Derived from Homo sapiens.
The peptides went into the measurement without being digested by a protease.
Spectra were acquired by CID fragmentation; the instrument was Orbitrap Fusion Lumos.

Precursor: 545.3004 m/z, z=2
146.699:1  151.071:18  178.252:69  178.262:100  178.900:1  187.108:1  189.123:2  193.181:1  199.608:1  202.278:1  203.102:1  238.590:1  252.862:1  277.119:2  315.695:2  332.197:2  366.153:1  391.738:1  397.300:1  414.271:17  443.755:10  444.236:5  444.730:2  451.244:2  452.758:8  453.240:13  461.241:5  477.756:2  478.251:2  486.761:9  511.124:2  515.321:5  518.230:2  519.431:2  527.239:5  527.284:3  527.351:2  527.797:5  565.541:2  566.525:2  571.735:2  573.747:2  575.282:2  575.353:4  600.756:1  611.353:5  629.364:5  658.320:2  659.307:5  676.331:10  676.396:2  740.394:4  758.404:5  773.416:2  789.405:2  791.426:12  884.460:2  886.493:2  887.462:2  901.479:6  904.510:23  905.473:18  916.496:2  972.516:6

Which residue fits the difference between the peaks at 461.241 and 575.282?
The residue mass of asparagine (N) is 114.043, which matches the gap of 114.041.

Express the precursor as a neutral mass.
Neutral mass = 2 × (m/z − 1.00728) = 1088.586 Da.

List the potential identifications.
1) ALFENTPKAV - secure, 99%

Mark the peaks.
189.12 y2, 414.27 y4, 515.32 y5, 629.36 y6, 758.40 y7, 905.47 y8, 453.24 y8²⁺, 332.20 b3, 461.24 b4, 575.28 b5, 676.33 b6, 901.48 b8, 451.24 b8²⁺, 972.52 b9, 486.76 b9²⁺, 611.35 y6-H2O, 740.39 y7-H2O, 887.46 y8-H2O, 444.24 y8-H2O²⁺, 444.73 y8-NH3²⁺, 658.32 b6-H2O, 659.31 b6-NH3, 884.46 b8-NH3, 477.76 b9-H2O²⁺, 478.25 b9-NH3²⁺

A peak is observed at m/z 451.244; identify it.
The ion b8²⁺ accounts for m/z 451.244: the first 8 residues (ALFENTPK), charge 2+.

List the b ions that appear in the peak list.
b3, b4, b5, b6, b8 and b9.